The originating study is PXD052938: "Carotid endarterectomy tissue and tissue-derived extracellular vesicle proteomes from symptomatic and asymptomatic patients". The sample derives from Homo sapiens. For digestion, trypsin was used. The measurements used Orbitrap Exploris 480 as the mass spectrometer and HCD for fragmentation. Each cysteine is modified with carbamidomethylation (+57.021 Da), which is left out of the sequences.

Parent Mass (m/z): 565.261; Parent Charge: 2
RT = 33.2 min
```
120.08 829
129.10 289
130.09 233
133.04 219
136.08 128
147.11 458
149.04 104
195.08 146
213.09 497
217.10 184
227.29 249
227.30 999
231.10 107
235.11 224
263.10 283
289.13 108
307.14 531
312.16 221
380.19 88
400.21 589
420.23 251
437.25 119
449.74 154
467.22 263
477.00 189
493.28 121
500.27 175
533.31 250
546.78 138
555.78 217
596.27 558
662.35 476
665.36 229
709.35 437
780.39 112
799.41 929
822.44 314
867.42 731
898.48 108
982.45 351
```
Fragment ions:
  437.25 y3 +VYR
  665.36 y5 +VE
  780.39 y6 +D
  867.42 y7 +S
  982.45 y8 +D
  263.10 b2 +FD
  420.23 y3-NH3
  235.11 a2
  120.08 imm(F)
  136.08 imm(Y)
Assignment: FDSDVEVYR, firm
Elemental formula: C50H72N12O18
Theoretical neutral mass: 1128.5088 Da
Matched intensity: 26%
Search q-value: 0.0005
Neutral mass: 1128.507 Da
Residues the ladder does not order: V5-E6, V7-R9